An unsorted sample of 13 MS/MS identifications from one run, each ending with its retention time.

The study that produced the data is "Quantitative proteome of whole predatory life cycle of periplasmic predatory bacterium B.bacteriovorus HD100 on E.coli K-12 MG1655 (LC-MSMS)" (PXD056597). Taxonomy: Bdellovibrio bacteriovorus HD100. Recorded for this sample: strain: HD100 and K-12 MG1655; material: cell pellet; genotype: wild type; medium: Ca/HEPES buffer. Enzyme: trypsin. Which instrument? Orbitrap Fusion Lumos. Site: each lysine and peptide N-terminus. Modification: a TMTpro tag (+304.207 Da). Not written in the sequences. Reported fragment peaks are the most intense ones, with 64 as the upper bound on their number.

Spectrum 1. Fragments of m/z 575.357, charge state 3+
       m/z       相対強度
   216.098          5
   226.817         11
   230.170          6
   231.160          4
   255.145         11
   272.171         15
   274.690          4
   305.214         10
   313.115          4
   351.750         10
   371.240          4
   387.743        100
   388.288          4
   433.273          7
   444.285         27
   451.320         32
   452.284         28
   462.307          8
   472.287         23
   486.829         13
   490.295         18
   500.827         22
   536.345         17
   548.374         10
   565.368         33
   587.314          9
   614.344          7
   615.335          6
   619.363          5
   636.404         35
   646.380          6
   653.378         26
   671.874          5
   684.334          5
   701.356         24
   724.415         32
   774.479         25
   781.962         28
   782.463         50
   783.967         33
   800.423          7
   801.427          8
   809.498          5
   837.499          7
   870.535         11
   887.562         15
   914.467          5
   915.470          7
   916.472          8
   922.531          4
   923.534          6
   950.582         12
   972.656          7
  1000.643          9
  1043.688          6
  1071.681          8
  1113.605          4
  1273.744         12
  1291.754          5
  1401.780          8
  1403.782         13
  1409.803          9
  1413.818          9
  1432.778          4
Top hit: RVVDLIASDK
ID confidence: 99%
Other possibilities: none
Peaks accounted for: 231.16 = b1++ | 305.21 = whole tag | 387.74 = b4++ | 444.29 = b5++ | 451.32 = y1 | 500.83 = b6++ | 536.35 = b7++ | 653.38 = y3 | 724.42 = y4 | 774.48 = b4 | 837.50 = y5 | 870.54 = b5-NH3 | 887.56 = b5 | 950.58 = y6 | 972.66 = a6 | 1000.64 = b6 | 1043.69 = a7 | 1071.68 = b7 | 1273.74 = b9
Likely co-fragmented peptide: FIAATNVNDTVPR [z=3] - 272.17 = y2 | 371.24 = y3 | 472.29 = y4 | 565.37 = b2 | 587.31 = y5 | 636.40 = b3 | 701.36 = y6 | 800.42 = y7 | 914.47 = y8 | 922.53 = b6
RT: 63.9 min

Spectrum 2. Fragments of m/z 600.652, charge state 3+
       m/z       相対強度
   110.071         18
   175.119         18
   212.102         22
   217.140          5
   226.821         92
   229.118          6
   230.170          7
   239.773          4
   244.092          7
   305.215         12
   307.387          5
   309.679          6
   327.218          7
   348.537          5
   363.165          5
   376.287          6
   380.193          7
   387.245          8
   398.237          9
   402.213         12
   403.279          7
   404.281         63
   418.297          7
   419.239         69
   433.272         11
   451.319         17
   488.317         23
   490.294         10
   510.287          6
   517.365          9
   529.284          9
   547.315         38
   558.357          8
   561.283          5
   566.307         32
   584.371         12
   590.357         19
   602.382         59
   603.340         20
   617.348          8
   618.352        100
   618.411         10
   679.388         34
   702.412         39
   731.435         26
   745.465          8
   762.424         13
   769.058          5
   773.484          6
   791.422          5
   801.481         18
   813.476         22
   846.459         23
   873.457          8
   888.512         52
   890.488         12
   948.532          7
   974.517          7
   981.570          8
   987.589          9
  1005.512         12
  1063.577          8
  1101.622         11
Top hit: QGGALDQM(ox)LFPFR
ID confidence: 99%
Other possibilities: none
Peaks accounted for: 175.12 = y1 | 305.22 = whole tag | 402.21 = y3-NH3 | 419.24 = y3 | 433.27 = b1 | 490.29 = b2 | 547.32 = b3 | 566.31 = y4 | 590.36 = a4 | 618.35 = b4 | 679.39 = y5 | 731.44 = b5 | 762.42 = y6-CH4SO | 846.46 = b6 | 890.49 = y7-CH4SO | 974.52 = b7 | 1005.51 = y8-CH4SO
Likely co-fragmented peptide: VPTPNVSVVDLTVR [z=3] - 488.32 = y4 | 602.38 = b3 | 603.34 = y5 | 702.41 = y6 | 801.48 = y7 | 813.48 = b5 | 888.51 = y8 | 1101.62 = y10
RT: 80.8 min

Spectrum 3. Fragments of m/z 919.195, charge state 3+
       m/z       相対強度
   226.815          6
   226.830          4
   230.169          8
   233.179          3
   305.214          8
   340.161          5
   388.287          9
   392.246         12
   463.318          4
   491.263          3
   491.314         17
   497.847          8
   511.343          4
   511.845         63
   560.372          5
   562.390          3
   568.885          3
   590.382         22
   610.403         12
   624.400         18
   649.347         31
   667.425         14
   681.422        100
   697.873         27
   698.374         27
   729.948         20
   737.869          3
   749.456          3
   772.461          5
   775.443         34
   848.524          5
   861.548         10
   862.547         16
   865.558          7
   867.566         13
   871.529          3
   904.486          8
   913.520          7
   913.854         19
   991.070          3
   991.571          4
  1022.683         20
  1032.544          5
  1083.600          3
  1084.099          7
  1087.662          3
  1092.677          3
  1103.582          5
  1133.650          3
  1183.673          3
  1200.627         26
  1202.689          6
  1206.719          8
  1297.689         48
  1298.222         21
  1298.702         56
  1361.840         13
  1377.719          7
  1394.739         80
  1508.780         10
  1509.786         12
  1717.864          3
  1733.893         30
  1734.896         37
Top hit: SVVKPQNPPPAQEPNYLLR
ID confidence: 99%
Other possibilities: none
Peaks accounted for: 305.21 = whole tag | 340.16 = internal PQN | 392.25 = b1 | 463.32 = a2 | 491.26 = internal PPPAQ | 491.31 = b2 | 511.85 = b4++ | 560.37 = b5++ | 562.39 = a3 | 590.38 = b3 | 624.40 = b6++ | 649.35 = y11++ | 681.42 = b7++ | 697.87 = y12++ | 698.37 = y12++ isotope | 729.95 = b8++ | 772.46 = internal KPQN | 775.44 = y6 | 904.49 = y7 | 913.52 = prec-NH3+++ | 913.85 = prec-NH3+++ isotope | 991.07 = b13++ | 991.57 = b13++ isotope | 1022.68 = b4 | 1032.54 = y8 | 1083.60 = y16++ | 1084.10 = y16++ isotope | 1103.58 = y9 | 1200.63 = y10 | 1297.69 = y11 | 1298.70 = y11 isotope | 1361.84 = b7 | 1377.72 = y12-NH3 | 1394.74 = y12 | 1508.78 = y13 | 1509.79 = y13 isotope | 1733.89 = y15 | 1734.90 = y15 isotope
RT: 61.5 min

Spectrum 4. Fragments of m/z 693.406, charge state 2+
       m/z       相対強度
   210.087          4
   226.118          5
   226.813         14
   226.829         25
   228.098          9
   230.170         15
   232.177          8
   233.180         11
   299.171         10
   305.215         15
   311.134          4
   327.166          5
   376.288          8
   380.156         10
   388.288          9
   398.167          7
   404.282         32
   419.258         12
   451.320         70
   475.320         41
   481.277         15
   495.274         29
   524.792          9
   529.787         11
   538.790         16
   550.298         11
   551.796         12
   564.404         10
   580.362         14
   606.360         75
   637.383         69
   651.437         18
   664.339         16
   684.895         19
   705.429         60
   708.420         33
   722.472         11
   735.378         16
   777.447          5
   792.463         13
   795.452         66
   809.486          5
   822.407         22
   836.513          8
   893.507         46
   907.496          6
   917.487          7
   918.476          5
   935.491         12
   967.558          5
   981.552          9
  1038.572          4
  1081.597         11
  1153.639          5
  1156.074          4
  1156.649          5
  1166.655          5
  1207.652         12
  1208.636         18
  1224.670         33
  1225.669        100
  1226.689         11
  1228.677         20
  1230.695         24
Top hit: NMNASLK
ID confidence: 99%
Other possibilities: none
Peaks accounted for: 305.22 = whole tag | 419.26 = b1 | 451.32 = y1 | 550.30 = b2 | 564.40 = y2 | 651.44 = y3 | 664.34 = b3 | 684.90 = prec-NH3++ | 722.47 = y4 | 735.38 = b4 | 822.41 = b5 | 836.51 = y5 | 907.50 = a6 | 917.49 = b6-H2O | 918.48 = b6-NH3 | 935.49 = b6 | 967.56 = y6
RT: 49.7 min

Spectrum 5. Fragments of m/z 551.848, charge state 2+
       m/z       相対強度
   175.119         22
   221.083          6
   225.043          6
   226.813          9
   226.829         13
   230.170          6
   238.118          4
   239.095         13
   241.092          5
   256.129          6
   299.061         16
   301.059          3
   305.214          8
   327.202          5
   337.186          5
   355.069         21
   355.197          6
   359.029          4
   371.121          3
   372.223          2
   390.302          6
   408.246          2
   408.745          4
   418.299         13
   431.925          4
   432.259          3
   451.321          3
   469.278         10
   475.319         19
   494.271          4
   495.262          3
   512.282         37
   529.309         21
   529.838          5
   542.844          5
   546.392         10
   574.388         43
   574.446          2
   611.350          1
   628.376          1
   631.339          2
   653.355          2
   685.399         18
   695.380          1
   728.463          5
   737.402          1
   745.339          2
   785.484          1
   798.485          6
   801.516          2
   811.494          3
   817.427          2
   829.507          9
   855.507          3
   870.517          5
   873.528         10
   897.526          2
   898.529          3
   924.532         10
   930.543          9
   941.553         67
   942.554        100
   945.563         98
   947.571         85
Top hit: LGVPGTVR
ID confidence: 99%
Other possibilities: none
Peaks accounted for: 175.12 = y1 | 238.12 = internal PGT-H2O | 256.13 = internal PGT | 305.21 = whole tag | 355.20 = internal VPGT | 390.30 = a1 | 418.30 = b1 | 432.26 = y4 | 475.32 = b2 | 512.28 = y5-NH3 | 529.31 = y5 | 542.84 = prec-H2O++ | 546.39 = a3 | 574.39 = b3 | 611.35 = y6-NH3 | 628.38 = y6 | 685.40 = y7 | 728.46 = b5 | 801.52 = a6 | 811.49 = b6-H2O | 829.51 = b6
RT: 53.5 min

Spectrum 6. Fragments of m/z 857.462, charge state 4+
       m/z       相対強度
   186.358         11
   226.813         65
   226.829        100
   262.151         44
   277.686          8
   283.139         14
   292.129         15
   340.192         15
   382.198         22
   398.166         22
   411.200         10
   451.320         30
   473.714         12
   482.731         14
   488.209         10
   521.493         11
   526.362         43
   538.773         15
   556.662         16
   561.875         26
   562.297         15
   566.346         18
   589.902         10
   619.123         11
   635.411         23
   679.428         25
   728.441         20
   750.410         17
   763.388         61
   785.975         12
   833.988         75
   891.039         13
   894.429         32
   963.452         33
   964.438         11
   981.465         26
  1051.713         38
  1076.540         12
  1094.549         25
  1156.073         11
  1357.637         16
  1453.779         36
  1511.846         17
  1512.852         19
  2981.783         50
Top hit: SENQMSLFDYQLPNADFAPAKK
ID confidence: 99%
Other possibilities: none
Peaks accounted for: 283.14 = internal PNA | 292.13 = internal YQ | 398.17 = internal PNAD | 451.32 = y1 | 526.36 = y4++ | 561.88 = y5++ | 635.41 = y6++ | 728.44 = y8++ | 763.39 = b4 | 833.99 = y10++ | 894.43 = b5 | 963.45 = b6-H2O | 964.44 = b6-NH3 | 981.47 = b6 | 1051.71 = y4 | 1076.54 = b7-H2O | 1094.55 = b7 | 1453.78 = y20++
RT: 83.5 min

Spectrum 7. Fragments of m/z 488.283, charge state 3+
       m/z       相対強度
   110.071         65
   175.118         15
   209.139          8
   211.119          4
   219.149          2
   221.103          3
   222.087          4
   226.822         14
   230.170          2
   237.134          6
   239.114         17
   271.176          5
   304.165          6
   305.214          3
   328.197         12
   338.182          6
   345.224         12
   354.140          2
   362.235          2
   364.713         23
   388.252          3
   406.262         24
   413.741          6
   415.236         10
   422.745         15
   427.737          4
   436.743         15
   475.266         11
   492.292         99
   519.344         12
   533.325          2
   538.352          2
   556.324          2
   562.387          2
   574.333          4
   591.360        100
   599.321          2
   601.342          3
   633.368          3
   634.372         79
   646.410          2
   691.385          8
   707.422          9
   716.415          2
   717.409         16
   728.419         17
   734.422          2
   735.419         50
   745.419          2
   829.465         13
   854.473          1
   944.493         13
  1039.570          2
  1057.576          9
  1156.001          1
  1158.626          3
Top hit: TIDTHVFGLR
ID confidence: 99%
Other possibilities: none
Peaks accounted for: 110.07 = immonium H | 175.12 = y1 | 209.14 = internal HV-CO | 211.12 = internal TH-CO | 221.10 = internal TH-H2O | 237.13 = internal HV | 239.11 = internal TH | 271.18 = y2-NH3 | 304.17 = internal VFG | 305.21 = whole tag | 328.20 = y3-NH3 | 338.18 = internal THV | 345.22 = y3 | 354.14 = internal DTH | 364.71 = y6++ | 406.26 = b1 | 415.24 = y7++ | 427.74 = b5-H2O++ | 436.74 = b5++ | 475.27 = y4-NH3 | 492.29 = y4 | 519.34 = b2 | 574.33 = y5-NH3 | 591.36 = y5 | 634.37 = b3 | 707.42 = a4 | 717.41 = b4-H2O | 728.42 = y6 | 735.42 = b4 | 829.47 = y7 | 854.47 = b5-H2O | 944.49 = y8 | 1039.57 = y9-H2O | 1057.58 = y9
RT: 64.7 min

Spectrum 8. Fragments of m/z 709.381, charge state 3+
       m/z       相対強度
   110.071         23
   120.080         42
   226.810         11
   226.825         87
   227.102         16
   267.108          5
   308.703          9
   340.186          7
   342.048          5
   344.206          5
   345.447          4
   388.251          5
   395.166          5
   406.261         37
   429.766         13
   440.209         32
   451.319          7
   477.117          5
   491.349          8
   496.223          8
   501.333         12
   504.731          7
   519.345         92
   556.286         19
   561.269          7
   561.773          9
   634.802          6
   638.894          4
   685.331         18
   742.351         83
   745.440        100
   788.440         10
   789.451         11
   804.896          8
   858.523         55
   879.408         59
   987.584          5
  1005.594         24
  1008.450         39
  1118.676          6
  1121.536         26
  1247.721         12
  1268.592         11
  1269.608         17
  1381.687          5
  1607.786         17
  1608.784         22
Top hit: TIPELFLEHGEAYFR
ID confidence: 99%
Other possibilities: none
Peaks accounted for: 110.07 = immonium H | 120.08 = immonium F | 227.10 = internal PE | 267.11 = internal EH | 340.19 = internal IPE | 395.17 = internal HGEA | 406.26 = b1 | 440.21 = y7++ | 491.35 = a2 | 501.33 = b2-H2O | 504.73 = y8++ | 519.35 = b2 | 556.29 = y4 | 561.27 = y9++ | 561.77 = y9++ isotope | 634.80 = y10++ | 685.33 = y5 | 742.35 = y6 | 745.44 = b4 | 858.52 = b5 | 879.41 = y7 | 987.58 = b6-H2O | 1005.59 = b6 | 1008.45 = y8 | 1118.68 = b7 | 1121.54 = y9 | 1247.72 = b8 | 1268.59 = y10 | 1381.69 = y11 | 1607.79 = y13 | 1608.78 = y13 isotope
RT: 86.7 min

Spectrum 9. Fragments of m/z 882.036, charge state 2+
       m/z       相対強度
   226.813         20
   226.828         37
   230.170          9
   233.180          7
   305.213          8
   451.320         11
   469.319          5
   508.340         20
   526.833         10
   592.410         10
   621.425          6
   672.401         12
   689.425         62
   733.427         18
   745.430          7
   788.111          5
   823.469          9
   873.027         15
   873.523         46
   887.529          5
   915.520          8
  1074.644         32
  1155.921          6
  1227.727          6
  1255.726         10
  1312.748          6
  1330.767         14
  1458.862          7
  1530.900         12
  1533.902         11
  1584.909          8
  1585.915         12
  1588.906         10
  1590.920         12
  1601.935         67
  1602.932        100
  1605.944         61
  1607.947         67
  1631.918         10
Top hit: LRDPENLLGK
ID confidence: 99%
Other possibilities: none
Peaks accounted for: 305.21 = whole tag | 451.32 = y1 | 508.34 = y2 | 621.43 = y3 | 672.40 = b3-NH3 | 689.43 = b3 | 873.03 = prec-H2O++ | 873.52 = prec-NH3++ | 887.53 = a5 | 915.52 = b5 | 1074.64 = y7 | 1227.73 = a8 | 1255.73 = b8 | 1312.75 = b9
RT: 65.9 min

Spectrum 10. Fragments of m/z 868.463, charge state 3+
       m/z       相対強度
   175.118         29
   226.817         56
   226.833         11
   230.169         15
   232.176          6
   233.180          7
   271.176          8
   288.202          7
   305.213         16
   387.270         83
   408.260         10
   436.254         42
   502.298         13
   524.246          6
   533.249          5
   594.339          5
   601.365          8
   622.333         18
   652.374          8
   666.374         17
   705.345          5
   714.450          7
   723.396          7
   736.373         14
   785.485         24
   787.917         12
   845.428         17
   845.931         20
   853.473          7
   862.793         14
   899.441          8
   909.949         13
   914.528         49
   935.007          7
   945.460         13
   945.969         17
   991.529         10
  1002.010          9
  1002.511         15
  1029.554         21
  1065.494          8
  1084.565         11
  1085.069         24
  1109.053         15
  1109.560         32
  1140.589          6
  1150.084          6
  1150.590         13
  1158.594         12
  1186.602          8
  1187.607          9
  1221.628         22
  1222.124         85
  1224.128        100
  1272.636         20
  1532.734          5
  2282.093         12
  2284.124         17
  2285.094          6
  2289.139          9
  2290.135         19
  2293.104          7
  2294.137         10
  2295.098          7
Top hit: MWNYKNEDEALVDVLR
ID confidence: 99%
Other possibilities: none
Peaks accounted for: 175.12 = y1 | 271.18 = y2-NH3 | 288.20 = y2 | 305.21 = whole tag | 387.27 = y3 | 408.26 = a1 | 436.25 = b1 | 502.30 = y4 | 594.34 = a2 | 601.37 = y5 | 622.33 = b2 | 666.37 = b5++ | 714.45 = y6 | 723.40 = b6++ | 736.37 = b3 | 785.49 = y7 | 787.92 = b7++ | 845.43 = b8++ | 845.93 = b8++ isotope | 862.79 = prec-NH3+++ | 899.44 = b4 | 909.95 = b9++ | 914.53 = y8 | 945.46 = b10++ | 945.97 = b10++ isotope | 991.53 = y14++ | 1002.01 = b11++ | 1002.51 = b11++ isotope | 1029.55 = y9 | 1084.57 = y15++ | 1085.07 = y15++ isotope | 1109.05 = b13++ | 1109.56 = b13++ isotope | 1140.59 = y10-H2O | 1150.08 = b14-NH3++ | 1150.59 = b14-NH3++ isotope | 1158.59 = y10 | 1272.64 = y11
RT: 84.0 min

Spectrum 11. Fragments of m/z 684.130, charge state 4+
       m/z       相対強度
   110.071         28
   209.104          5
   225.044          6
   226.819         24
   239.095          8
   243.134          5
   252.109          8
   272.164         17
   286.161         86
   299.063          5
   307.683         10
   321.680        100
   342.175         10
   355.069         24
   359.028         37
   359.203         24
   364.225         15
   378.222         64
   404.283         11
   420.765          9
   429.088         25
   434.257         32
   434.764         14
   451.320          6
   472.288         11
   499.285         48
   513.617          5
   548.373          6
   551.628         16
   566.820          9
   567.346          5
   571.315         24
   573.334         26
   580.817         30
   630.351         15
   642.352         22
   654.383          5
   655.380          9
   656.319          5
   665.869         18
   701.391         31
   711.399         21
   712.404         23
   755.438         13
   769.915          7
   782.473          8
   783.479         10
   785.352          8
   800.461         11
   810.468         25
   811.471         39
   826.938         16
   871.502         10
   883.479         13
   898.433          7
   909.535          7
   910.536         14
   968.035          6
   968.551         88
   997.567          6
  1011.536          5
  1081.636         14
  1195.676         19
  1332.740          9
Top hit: EHALIEYVAAHNLPAVQTLPSR
ID confidence: 99%
Other possibilities: none
Peaks accounted for: 110.07 = immonium H | 209.10 = internal HA | 243.13 = internal IE | 252.11 = internal HN | 286.16 = b2++ | 321.68 = b3++ | 342.18 = y3-NH3 | 359.20 = y3 | 378.22 = b4++ | 434.26 = b1 | 434.76 = b5++ | 472.29 = y4 | 499.29 = b6++ | 513.62 = b11+++ | 551.63 = b12+++ | 571.32 = b2 | 573.33 = y5 | 580.82 = b7++ | 630.35 = b8++ | 642.35 = b3 | 665.87 = b9++ | 701.39 = y6 | 755.44 = b4 | 769.92 = b11++ | 800.46 = y7 | 826.94 = b12++ | 871.50 = y8 | 883.48 = b13++ | 968.55 = y9 | 997.57 = b6 | 1081.64 = y10 | 1195.68 = y11 | 1332.74 = y12
RT: 76.2 min

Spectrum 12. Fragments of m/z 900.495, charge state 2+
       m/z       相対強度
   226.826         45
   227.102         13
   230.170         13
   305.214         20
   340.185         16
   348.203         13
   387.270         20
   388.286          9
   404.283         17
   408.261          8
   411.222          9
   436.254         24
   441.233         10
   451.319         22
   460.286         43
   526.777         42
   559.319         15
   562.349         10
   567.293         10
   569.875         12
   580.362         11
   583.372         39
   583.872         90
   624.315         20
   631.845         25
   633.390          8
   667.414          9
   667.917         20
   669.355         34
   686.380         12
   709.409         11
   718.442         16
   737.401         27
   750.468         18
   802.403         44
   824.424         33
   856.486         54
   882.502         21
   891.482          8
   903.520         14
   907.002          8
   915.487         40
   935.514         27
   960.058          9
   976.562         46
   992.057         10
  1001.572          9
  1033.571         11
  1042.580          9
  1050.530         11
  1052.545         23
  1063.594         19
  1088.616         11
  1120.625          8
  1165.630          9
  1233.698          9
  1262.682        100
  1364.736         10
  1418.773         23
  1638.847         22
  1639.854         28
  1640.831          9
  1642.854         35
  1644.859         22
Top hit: MMGLSPEGLEK
ID confidence: 99%
Other possibilities: none
Peaks accounted for: 305.21 = whole tag | 408.26 = a1 | 436.25 = b1 | 451.32 = y1 | 562.35 = y2-H2O | 567.29 = b2 | 580.36 = y2 | 624.32 = b3 | 709.41 = a4 | 737.40 = b4 | 750.47 = y4 | 824.42 = b5 | 976.56 = y6 | 1050.53 = b7 | 1063.59 = y7 | 1233.70 = y9 | 1364.74 = y10
Likely co-fragmented peptide: VTGATKPATM(ox)ETGLTVGVPLHINEGDVLR [z=4] - 387.27 = y3 | 559.32 = y5 | 633.39 = b4 | 802.40 = y7 | 915.49 = y8 | 1052.55 = y9 | 1165.63 = y10 | 1262.68 = y11 | 1418.77 = y13
RT: 75.1 min

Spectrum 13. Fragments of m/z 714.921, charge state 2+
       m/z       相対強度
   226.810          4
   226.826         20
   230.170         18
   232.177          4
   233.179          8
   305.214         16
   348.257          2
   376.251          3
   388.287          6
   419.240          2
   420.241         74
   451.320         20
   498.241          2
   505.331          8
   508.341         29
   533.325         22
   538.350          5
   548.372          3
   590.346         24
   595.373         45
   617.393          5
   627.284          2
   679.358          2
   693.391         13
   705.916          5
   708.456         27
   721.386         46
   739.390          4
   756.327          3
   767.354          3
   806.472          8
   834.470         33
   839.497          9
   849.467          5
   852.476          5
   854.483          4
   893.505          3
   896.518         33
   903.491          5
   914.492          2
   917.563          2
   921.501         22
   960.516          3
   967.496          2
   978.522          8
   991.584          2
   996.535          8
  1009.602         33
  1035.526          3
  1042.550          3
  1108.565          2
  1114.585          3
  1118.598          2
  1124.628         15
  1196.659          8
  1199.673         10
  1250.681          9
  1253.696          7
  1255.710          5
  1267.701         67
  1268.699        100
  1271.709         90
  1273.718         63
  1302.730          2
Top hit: DIGMLSGK
ID confidence: 99%
Other possibilities: none
Peaks accounted for: 305.21 = whole tag | 420.24 = b1 | 451.32 = y1 | 505.33 = a2 | 508.34 = y2 | 533.33 = b2 | 590.35 = b3 | 595.37 = y3 | 693.39 = a4 | 705.92 = prec-H2O++ | 708.46 = y4 | 721.39 = b4 | 806.47 = a5 | 834.47 = b5 | 839.50 = y5 | 893.51 = a6 | 896.52 = y6 | 903.49 = b6-H2O | 921.50 = b6 | 960.52 = b7-H2O | 978.52 = b7 | 991.58 = y7-H2O | 1009.60 = y7
RT: 64.8 min